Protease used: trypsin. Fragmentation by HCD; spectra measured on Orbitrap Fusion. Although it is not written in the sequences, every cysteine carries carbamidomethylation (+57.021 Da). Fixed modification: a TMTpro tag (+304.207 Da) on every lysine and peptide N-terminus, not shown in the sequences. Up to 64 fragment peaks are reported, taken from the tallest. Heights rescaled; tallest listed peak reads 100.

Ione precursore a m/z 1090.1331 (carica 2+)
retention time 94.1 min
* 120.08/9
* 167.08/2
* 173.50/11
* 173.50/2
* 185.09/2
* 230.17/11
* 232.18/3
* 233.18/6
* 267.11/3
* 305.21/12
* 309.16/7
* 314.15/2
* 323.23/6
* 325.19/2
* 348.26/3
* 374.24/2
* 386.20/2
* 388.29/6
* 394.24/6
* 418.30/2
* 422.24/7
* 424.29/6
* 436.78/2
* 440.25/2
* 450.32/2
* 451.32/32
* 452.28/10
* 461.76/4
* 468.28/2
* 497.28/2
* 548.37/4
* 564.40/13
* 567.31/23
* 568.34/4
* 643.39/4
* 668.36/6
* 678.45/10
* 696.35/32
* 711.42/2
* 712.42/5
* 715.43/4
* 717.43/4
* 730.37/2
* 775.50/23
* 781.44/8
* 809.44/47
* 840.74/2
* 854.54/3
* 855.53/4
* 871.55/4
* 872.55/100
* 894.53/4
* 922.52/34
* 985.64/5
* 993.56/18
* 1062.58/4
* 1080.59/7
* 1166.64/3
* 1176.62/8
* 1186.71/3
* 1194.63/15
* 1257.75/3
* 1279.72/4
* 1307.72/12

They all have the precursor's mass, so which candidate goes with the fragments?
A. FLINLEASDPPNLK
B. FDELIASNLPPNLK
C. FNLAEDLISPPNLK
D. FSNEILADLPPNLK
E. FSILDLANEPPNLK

Which one? B, FDELIASNLPPNLK. Series b and y, matched ions: 7 for A, 17 for B, 8 for C, 9 for D and 7 for E.

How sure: 99%
Peaks accounted for: 120.08: F immonium; 305.21: intact tag; 309.16: internal PPN; 325.19: internal NLP; 386.20: internal IASN; 422.24: internal NLPP; 424.29: a1; 451.32: y1; 452.28: b1; 564.40: y2; 567.31: b2; 668.36: a3; 678.45: y3; 696.35: b3; 775.50: y4; 781.44: a4; 809.44: b4; 855.53: y5-NH3; 872.55: y5; 894.53: a5; 922.52: b5; 985.64: y6; 993.56: b6; 1062.58: b7-H2O; 1080.59: b7; 1166.64: a8; 1176.62: b8-H2O; 1186.71: y8; 1194.63: b8; 1257.75: y9; 1279.72: a9; 1307.72: b9